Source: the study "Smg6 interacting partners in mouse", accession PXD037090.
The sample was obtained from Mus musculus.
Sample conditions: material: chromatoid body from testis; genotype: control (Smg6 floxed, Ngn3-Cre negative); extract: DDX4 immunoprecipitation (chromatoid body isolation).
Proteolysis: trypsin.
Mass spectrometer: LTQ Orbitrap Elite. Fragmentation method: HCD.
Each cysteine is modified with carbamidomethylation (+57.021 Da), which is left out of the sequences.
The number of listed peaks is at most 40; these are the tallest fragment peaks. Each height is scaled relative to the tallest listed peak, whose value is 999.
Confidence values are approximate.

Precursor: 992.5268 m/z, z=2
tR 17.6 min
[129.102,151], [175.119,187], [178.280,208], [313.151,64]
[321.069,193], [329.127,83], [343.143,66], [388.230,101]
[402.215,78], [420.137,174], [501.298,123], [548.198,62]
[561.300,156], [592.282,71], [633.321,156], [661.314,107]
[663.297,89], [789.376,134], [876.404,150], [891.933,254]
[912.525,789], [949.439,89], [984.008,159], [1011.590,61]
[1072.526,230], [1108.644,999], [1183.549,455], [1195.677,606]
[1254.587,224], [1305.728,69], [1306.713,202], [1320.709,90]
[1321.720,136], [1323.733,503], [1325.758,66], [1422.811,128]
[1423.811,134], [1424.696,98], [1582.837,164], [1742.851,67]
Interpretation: KLCCVQSPVPSQVINVR
Chance of being right: 99%
Could also be: none
Modified residues: only the fixed ones | Precursor error: -0.2 ppm | Protein match: Piwi-like protein 2 (Piwil2, Q8CDG1) | Species: Mus musculus | Precursor neutral mass: 1983.039 Da
Ion assignments:
[129.102,151] = unknown, [175.119,187] = y1, [178.280,208] = unknown, [313.151,64] = int QSP
[321.069,193] = int CC, [329.127,83] = unknown, [343.143,66] = unknown, [388.230,101] = y3
[402.215,78] = b3, [420.137,174] = int CCV, [501.298,123] = unknown, [548.198,62] = int CCVQ
[561.300,156] = unknown, [592.282,71] = unknown, [633.321,156] = a5, [661.314,107] = b5
[663.297,89] = unknown, [789.376,134] = b6, [876.404,150] = b7, [891.933,254] = unknown
[912.525,789] = y8, [949.439,89] = unknown, [984.008,159] = p-NH3++, [1011.590,61] = y9
[1072.526,230] = b9, [1108.644,999] = y10, [1183.549,455] = unknown, [1195.677,606] = y11
[1254.587,224] = unknown, [1305.728,69] = y12-H2O, [1306.713,202] = y12-NH3, [1320.709,90] = unknown
[1321.720,136] = unknown, [1323.733,503] = y12, [1325.758,66] = unknown, [1422.811,128] = y13
[1423.811,134] = y13 iso1, [1424.696,98] = unknown, [1582.837,164] = y14, [1742.851,67] = y15
Likely interfering peptide: SNPGGFGIAPHCLDEGTVR/2 at m/z 992.47, with y5 561.300, y8 949.439, y10 1183.549, y11 1254.587, y13 1424.696